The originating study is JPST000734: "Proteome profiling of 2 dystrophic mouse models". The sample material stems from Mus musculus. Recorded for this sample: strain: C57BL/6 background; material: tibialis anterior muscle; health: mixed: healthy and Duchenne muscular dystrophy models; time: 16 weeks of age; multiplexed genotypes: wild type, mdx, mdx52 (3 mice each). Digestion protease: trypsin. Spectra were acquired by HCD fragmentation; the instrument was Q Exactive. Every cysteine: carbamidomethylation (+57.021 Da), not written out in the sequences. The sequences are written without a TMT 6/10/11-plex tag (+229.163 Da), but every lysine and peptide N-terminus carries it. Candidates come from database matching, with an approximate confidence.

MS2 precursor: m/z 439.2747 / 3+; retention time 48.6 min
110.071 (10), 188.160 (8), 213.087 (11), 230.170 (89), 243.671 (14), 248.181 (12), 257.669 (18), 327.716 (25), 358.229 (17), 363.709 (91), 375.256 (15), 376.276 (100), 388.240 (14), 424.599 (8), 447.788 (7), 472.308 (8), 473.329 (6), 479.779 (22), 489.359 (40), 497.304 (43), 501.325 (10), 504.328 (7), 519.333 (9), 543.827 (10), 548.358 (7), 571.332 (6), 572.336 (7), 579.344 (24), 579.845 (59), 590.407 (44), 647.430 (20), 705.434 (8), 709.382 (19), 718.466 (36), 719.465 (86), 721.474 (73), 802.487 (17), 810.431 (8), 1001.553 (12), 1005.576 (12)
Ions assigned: 376.276 y(1); 489.359 y(2); 590.407 y(3); 705.434 y(4); 802.487 y(5); 358.229 b(1); 257.669 b(2)++; 363.709 b(4)++; 497.304 b(2)-NH3; 709.382 b(4)-NH3; 810.431 b(5)-NH3; 213.087 internal PD; 230.170 tag ion
Possible sequences:
1) QRPDTLK	99%
Mods: only the fixed ones
Theoretical neutral mass: 1314.8025 Da
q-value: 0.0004
Protein match: Nebulin (Neb, A0A571BF58)
Location: 3659-3665
Taxon: Mus musculus
Neutral mass: 1314.802 Da
Residues whose order the peaks leave open: none